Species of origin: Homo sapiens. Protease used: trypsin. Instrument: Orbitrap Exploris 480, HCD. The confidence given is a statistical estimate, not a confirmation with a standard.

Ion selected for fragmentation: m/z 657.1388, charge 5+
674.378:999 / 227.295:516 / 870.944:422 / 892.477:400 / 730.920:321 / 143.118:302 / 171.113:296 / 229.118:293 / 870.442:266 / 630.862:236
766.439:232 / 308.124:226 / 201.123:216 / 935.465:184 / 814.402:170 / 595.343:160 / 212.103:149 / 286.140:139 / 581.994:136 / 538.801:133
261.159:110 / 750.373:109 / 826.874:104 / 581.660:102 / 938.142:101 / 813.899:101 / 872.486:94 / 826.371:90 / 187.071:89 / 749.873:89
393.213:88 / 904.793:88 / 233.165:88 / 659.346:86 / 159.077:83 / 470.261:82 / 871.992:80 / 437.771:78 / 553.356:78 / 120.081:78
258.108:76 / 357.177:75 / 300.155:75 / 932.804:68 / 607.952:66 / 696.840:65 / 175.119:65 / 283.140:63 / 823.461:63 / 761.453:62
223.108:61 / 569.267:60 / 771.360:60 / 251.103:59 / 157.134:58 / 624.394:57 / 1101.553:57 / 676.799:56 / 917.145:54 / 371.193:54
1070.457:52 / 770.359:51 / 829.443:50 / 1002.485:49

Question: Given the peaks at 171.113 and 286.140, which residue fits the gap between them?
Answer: A gap of 115.027 fits aspartate (D), residue mass 115.027.

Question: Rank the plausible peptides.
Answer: VADALTNAVAHVDDM(ox)PNALSALSDLHAHKLR
How sure: secure, 99%

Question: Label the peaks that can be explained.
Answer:
- 143.118: a2
- 159.077: int. SA
- 171.113: b2
- 175.119: y1
- 187.071: int. AD
- 201.123: int. LS
- 212.103: int. PN
- 229.118: int. DL
- 258.108: int. ADA
- 283.140: int. PNA
- 286.140: b3
- 300.155: int. DAL
- 357.177: b4
- 371.193: int. ADAL
- 437.771: y7^2
- 470.261: b5
- 538.801: y9^2
- 553.356: y4
- 581.660: y16^3
- 581.994: y16^3 M+1
- 595.343: y10^2
- 624.394: y5
- 630.862: y11^2
- 674.378: y12^2
- 696.840: b14^2
- 730.920: y13^2
- 761.453: y6
- 766.439: y14^2
- 770.359: b15^2
- 823.461: y15^2
- 871.992: y16^2
- 872.486: y16^2 M+1
- 938.142: y26^3
- 1002.485: b20-H2O^2
- 1101.553: y20-NH3^2